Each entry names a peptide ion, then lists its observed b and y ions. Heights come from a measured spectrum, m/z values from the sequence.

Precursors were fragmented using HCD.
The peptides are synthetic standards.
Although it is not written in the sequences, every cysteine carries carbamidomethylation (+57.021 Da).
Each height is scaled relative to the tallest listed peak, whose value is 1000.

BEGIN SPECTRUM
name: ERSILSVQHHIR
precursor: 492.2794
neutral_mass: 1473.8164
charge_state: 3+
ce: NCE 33
peak_mz;Relative;Annotation
175.119;600;y1
213.135;111;y3++
281.664;333;y4++
286.151;44;b2
288.203;289;y2
343.695;67;b6++
345.693;44;y5++
373.183;44;b3
393.229;244;b7++
395.228;67;y6++
425.262;822;y3
438.744;89;y7++
486.267;556;b4
495.286;44;y8++
525.788;44;b9++
562.321;1000;y4
594.318;111;b10++
595.344;89;y10++
599.351;267;b5
686.383;689;b6
690.379;444;y5
785.452;333;b7
789.448;67;y6
876.480;111;y7
913.510;378;b8
1050.569;111;b9
END SPECTRUM

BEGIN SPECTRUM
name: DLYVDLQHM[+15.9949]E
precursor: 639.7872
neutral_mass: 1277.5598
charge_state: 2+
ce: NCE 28
peak_mz;Relative;Annotation
148.060;50;y1
229.118;630;b2
295.096;70;y2
392.182;600;b3
432.155;410;y3
444.200;30;y7++
491.250;90;b4
525.732;170;y8++
560.213;130;y4
606.277;40;b5
673.297;200;y5
719.361;20;b6
788.324;1000;y6
887.393;670;y7
1050.456;350;y8
END SPECTRUM

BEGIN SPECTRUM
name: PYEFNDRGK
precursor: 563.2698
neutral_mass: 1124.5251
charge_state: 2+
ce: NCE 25
peak_mz;Relative;Annotation
147.113;20;y1
204.134;30;y2
261.123;700;b2
360.235;250;y3
368.690;10;y6++
390.166;450;b3
433.212;120;y7++
461.706;20;b7++
475.262;60;y4
490.217;20;b8++
514.743;550;y8++
537.234;80;b4
589.305;240;y5
651.277;10;b5
736.374;570;y6
766.304;120;b6
865.416;1000;y7
922.405;30;b7
979.427;10;b8
1028.480;390;y8
END SPECTRUM

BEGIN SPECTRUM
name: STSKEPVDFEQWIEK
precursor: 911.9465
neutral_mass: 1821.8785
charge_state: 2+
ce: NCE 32
peak_mz;Relative;Annotation
147.113;150;y1
189.087;120;b2
276.155;220;y2
389.239;170;y3
404.214;190;b4
496.240;10;b9++
533.257;1000;b5
560.761;20;b10++
575.319;260;y4
630.309;40;b6
645.822;50;y10++
703.377;150;y5
710.343;10;y11++
729.378;60;b7
774.391;50;y12++
817.907;40;y13++
832.420;100;y6
844.405;70;b8
979.488;200;y7
991.473;20;b9
1094.515;180;y8
1120.516;50;b10
1193.584;70;y9
1248.574;80;b11
1290.636;960;y10
1419.679;120;y11
1547.774;20;y12
END SPECTRUM

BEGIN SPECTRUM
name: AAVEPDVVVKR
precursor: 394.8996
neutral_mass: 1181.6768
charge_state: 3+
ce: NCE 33
peak_mz;Relative;Annotation
143.081;350;b2
175.119;500;y1
242.150;60;b3
251.179;50;y4++
300.713;130;y5++
303.214;260;y2
358.227;90;y6++
371.193;20;b4
402.282;710;y3
406.753;1000;y7++
471.274;20;y8++
501.351;960;y4
600.419;720;y5
715.446;860;y6
812.499;820;y7
941.541;70;y8
END SPECTRUM

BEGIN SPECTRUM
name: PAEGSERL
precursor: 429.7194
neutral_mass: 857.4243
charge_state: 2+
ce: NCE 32
peak_mz;Relative;Annotation
169.097;290;b2
288.203;70;y2
298.140;60;b3
364.172;10;b7++
417.246;10;y3
504.278;40;y4
561.299;410;y5
690.342;670;y6
761.379;1000;y7
END SPECTRUM

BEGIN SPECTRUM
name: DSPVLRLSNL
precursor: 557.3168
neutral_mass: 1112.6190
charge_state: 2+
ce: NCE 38
peak_mz;Relative;Annotation
132.102;210;y1
203.066;100;b2
246.145;80;y2
391.232;370;b7++
399.187;40;b4
456.287;190;y8++
602.362;350;y5
668.373;80;b6
715.446;1000;y6
781.457;380;b7
814.515;650;y7
868.489;90;b8
911.567;590;y8
982.532;40;b9
END SPECTRUM

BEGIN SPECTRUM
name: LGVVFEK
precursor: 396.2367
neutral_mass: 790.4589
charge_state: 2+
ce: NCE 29
peak_mz;Relative;Annotation
147.113;110;y1
171.113;160;b2
270.181;60;b3
276.155;170;y2
311.184;20;y5++
423.224;380;y3
522.292;360;y4
621.361;230;y5
678.382;1000;y6
END SPECTRUM

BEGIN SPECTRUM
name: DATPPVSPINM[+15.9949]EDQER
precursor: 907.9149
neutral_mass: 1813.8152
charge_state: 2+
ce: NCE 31
peak_mz;Relative;Annotation
175.119;20;y1
187.071;40;b2
288.119;30;b3
432.220;80;y3
547.247;20;y4
574.256;40;y9++
617.772;30;y10++
668.325;30;b7
676.290;10;y5
715.833;80;y12++
764.359;1000;y13++
814.883;10;y14++
823.325;10;y6
937.368;40;y7
1147.505;180;y9
1234.537;140;y10
1333.605;30;y11
1430.658;90;y12
1527.711;40;y13
END SPECTRUM

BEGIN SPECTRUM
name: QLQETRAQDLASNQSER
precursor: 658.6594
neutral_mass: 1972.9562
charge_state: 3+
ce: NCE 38
peak_mz;Relative;Annotation
175.119;500;y1
242.150;170;b2
304.162;90;y2
370.208;50;b3
391.194;200;y3
519.252;210;y4
633.295;270;y5
687.840;90;y12++
720.327;940;y6
738.363;590;y13++
756.400;30;b6
791.364;830;y7
802.885;470;y14++
827.437;20;b7
866.914;1000;y15++
904.448;610;y8
923.456;220;y16++
1019.475;220;y9
1070.522;50;b9
1147.534;60;y10
1218.571;110;y11
END SPECTRUM